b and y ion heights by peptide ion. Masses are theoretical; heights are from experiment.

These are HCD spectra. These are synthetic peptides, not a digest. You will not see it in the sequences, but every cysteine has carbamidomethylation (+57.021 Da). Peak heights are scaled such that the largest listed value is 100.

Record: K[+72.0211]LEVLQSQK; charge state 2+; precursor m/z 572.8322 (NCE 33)
147.113,12.87 = y(1)
275.171,7.97 = y(2)
314.207,35.08 = b(2)
362.203,33.96 = y(3)
443.250,36.08 = b(3)
490.262,20.52 = y(4)
542.318,8.60 = b(4)
603.346,39.84 = y(5)
655.403,2.36 = b(5)
702.414,32.28 = y(6)
783.461,1.52 = b(6)
831.457,100.00 = y(7)
944.541,34.08 = y(8)

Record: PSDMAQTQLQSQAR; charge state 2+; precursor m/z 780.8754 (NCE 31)
175.119,59.81 = y(1)
185.092,25.10 = b(2)
246.156,13.62 = y(2)
300.119,100.00 = b(3)
374.215,12.20 = y(3)
431.159,2.41 = b(4)
461.247,20.17 = y(4)
502.197,21.48 = b(5)
589.305,45.97 = y(5)
630.255,10.44 = b(6)
631.320,5.12 = y(11)^2
702.389,28.52 = y(6)
731.303,6.39 = b(7)
830.448,37.50 = y(7)
859.361,6.85 = b(8)
931.496,45.39 = y(8)
1059.554,53.81 = y(9)
1130.591,63.04 = y(10)
1261.632,6.73 = y(11)
1376.659,27.22 = y(12)
1386.632,5.44 = b(13)
1463.691,22.92 = y(13)

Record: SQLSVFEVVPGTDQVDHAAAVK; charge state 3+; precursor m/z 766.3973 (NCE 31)
147.113,24.11 = y(1)
216.098,100.00 = b(2)
246.181,6.05 = y(2)
317.218,1.30 = y(3)
329.182,20.74 = b(3)
388.255,3.90 = y(4)
416.214,12.35 = b(4)
459.293,4.00 = y(5)
469.756,1.17 = y(9)^2
515.282,10.28 = b(5)
596.352,12.46 = y(6)
606.304,2.26 = y(12)^2
654.831,57.52 = y(13)^2
704.365,22.29 = y(14)^2
711.378,7.54 = y(7)
810.447,3.59 = y(8)
891.955,2.02 = y(17)^2
938.505,8.66 = y(9)
989.530,1.08 = b(9)
1026.505,14.05 = b(20)^2
1053.532,0.59 = y(10)
1086.583,0.97 = b(10)
1154.580,1.92 = y(11)
1211.601,9.84 = y(12)
1244.652,1.35 = b(12)
1308.654,67.97 = y(13)
1407.723,0.72 = y(14)

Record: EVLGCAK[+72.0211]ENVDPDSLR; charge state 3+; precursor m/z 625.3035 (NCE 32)
175.119,94.92 = y(1)
229.118,100.00 = b(2)
288.203,12.25 = y(2)
294.161,36.60 = y(5)^2
342.202,43.43 = b(3)
375.235,33.50 = y(3)
399.224,11.22 = b(4)
415.707,1.68 = b(7)^2
458.230,11.22 = y(8)^2
490.262,24.12 = y(4)
587.315,77.93 = y(5)
658.328,3.92 = y(11)^2
702.342,10.44 = y(6)
801.410,15.58 = y(7)
830.408,11.53 = b(7)
872.930,5.27 = y(15)^2
915.453,17.75 = y(8)
1172.562,8.49 = b(10)

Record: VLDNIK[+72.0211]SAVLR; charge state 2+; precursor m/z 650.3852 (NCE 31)
175.119,29.03 = y(1)
213.160,45.56 = b(2)
288.203,17.96 = y(2)
328.187,14.36 = b(3)
373.232,0.36 = y(6)^2
378.219,0.71 = b(6)^2
387.271,7.56 = y(3)
429.774,3.51 = y(7)^2
442.230,15.60 = b(4)
457.253,1.64 = b(8)^2
458.309,11.47 = y(4)
545.341,63.82 = y(5)
555.314,12.10 = b(5)
563.329,0.31 = b(10)^2
600.851,1.81 = y(10)^2
745.457,100.00 = y(6)
755.430,13.31 = b(6)
842.462,0.53 = b(7)
858.541,28.78 = y(7)
913.499,1.67 = b(8)
972.584,28.71 = y(8)
1012.567,0.58 = b(9)
1087.611,88.28 = y(9)
1200.695,9.71 = y(10)

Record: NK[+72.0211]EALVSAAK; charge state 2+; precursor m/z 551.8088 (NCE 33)
147.113,14.99 = y(1)
218.150,16.65 = y(2)
315.166,62.06 = b(2)
444.209,14.70 = b(3)
475.287,59.42 = y(5)
494.787,17.14 = y(9)^2
515.246,10.79 = b(4)
588.372,40.21 = y(6)
628.330,1.51 = b(5)
659.409,80.62 = y(7)
788.451,100.00 = y(8)
988.567,9.11 = y(9)

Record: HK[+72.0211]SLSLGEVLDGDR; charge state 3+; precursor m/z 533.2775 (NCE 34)
175.119,99.85 = y(1)
288.143,5.00 = y(5)^2
313.169,7.98 = b(5)^2
338.182,28.78 = b(2)
347.167,62.65 = y(3)
425.214,7.57 = b(3)
462.194,69.34 = y(4)
575.278,100.00 = y(5)
625.330,25.29 = b(5)
626.333,12.35 = b(11)^2
674.347,30.05 = y(6)
738.414,17.54 = b(6)
795.436,21.46 = b(7)
803.389,8.70 = y(7)
860.411,21.80 = y(8)
924.479,47.41 = b(8)
1023.547,6.49 = b(9)

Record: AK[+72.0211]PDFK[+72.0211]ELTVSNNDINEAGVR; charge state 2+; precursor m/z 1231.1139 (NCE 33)
175.119,13.92 = y(1)
272.160,17.81 = b(2)
274.187,2.53 = y(2)
331.209,8.32 = y(3)
369.213,1.88 = b(3)
402.246,14.79 = y(4)
531.289,5.24 = y(5)
631.309,6.01 = b(5)
645.331,13.34 = y(6)
758.416,25.20 = y(7)
831.425,5.85 = b(6)
873.442,10.87 = y(8)
960.467,4.27 = b(7)
987.485,10.92 = y(9)
1073.551,3.03 = b(8)
1095.537,3.33 = y(19)^2
1101.528,20.30 = y(10)
1188.560,100.00 = y(11)
1287.629,36.77 = y(12)
1388.676,64.26 = y(13)
1501.760,32.67 = y(14)
1630.803,24.74 = y(15)
1830.919,7.97 = y(16)

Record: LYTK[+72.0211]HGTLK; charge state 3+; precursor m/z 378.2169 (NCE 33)
147.113,100.00 = y(1)
260.197,21.91 = y(2)
361.245,13.93 = y(3)
378.224,20.28 = y(6)^2
418.266,54.20 = y(4)
428.748,27.76 = y(7)^2
555.325,89.55 = y(5)
755.441,30.81 = y(6)
856.489,27.05 = y(7)

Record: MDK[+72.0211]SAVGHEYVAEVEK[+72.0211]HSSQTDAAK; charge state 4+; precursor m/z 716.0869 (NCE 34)
147.113,76.07 = y(1)
218.150,36.35 = y(2)
247.075,29.03 = b(2)
289.187,50.20 = y(3)
404.214,14.77 = y(4)
447.191,45.43 = b(3)
449.708,10.73 = b(8)^2
472.725,35.13 = y(9)^2
505.262,10.58 = y(5)
514.229,13.01 = b(9)^2
572.783,33.72 = y(10)^2
686.839,18.80 = y(12)^2
700.999,12.99 = y(18)^3
720.006,22.24 = y(19)^3
720.352,41.24 = y(7)
745.335,9.94 = b(13)^2
751.360,16.87 = y(13)^2
753.029,15.19 = y(20)^3
776.708,14.53 = y(21)^3
786.879,49.32 = y(14)^2
794.869,48.17 = b(14)^2
805.719,34.08 = y(22)^3
807.384,100.00 = y(8)
836.413,31.32 = y(15)^2
872.424,14.67 = y(23)^3
910.767,50.49 = y(24)^3
917.945,35.01 = y(16)^2
944.443,88.92 = y(9)
982.466,72.27 = y(17)^2
1050.995,15.91 = y(18)^2
1079.506,36.40 = y(19)^2
1144.559,15.73 = y(10)
1164.559,10.99 = y(21)^2
1208.075,13.01 = y(22)^2
1273.602,26.39 = y(11)
1572.750,12.25 = y(14)
1671.818,14.65 = y(15)

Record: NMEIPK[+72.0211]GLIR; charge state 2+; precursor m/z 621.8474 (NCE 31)
175.119,8.76 = y(1)
246.091,47.02 = b(2)
288.203,2.26 = y(2)
375.133,47.12 = b(3)
378.242,25.51 = y(6)^2
393.197,0.40 = b(6)^2
401.287,0.37 = y(3)
434.784,0.87 = y(7)^2
458.309,2.66 = y(4)
488.217,2.31 = b(4)
658.425,2.61 = y(5)
755.477,100.00 = y(6)
868.561,25.71 = y(7)
955.492,0.28 = b(8)
997.604,33.54 = y(8)